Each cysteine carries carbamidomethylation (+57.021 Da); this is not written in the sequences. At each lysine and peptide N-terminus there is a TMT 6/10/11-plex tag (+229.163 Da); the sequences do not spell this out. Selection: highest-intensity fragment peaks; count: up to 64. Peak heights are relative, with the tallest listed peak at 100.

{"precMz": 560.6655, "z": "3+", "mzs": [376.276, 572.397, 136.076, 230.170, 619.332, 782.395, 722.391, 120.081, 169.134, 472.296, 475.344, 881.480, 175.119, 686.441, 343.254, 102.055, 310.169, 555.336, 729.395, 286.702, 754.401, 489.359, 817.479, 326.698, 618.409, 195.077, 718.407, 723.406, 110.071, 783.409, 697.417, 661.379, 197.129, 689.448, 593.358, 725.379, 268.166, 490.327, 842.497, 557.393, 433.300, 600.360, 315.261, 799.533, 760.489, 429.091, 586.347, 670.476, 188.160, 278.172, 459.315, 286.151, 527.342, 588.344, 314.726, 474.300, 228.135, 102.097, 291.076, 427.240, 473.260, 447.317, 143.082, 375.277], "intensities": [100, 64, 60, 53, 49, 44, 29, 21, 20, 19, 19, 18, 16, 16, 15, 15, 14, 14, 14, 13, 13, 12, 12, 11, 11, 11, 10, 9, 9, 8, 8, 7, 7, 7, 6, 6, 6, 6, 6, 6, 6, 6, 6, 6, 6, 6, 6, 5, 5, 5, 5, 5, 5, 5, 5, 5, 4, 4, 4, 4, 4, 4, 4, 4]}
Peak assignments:
y1+ +K: 376.28
y2+ +V: 475.34
y3+ +P: 572.40
y3++: 286.70
y4+ +N: 686.44
b1+ +L: 343.25
b2+ +E: 472.30
b3+ +M[Oxidation]: 619.33
b4+ +Y: 782.40
b3-CH4SO+: 555.34
a1+: 315.26
a4+: 754.40
internal PV-CO: 169.13
internal PV: 197.13
internal LN: 228.14
imm E: 102.06
imm Y: 136.08
cleaved tag: 230.17
Possible sequences: {"LEM[Oxidation]YVLNPVK": 0.99}
Mods: oxidation on M3
Theoretical neutral mass: 1678.9734 Da
Mass error: +0.8 ppm
Intensity explained: 59%
Cleavages seen: 8 of 9
Source protein: Microtubule-associated protein 1B (Map1b, P15205)
Residues: 420-429
Order not shown by the fragments: V5-L6

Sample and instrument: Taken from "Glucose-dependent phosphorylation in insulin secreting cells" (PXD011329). Sample species: Rattus norvegicus. The sample: strain: INS-1E; material: cell lysate; medium: Krebs-Ringer bicarbonate HEPES buffer; multiplexed conditions: high glucose 16.7 mM and low glucose 2.5 mM at 5, 30 and 60 min. Enzyme: trypsin. The instrument in this experiment was LTQ Orbitrap Elite.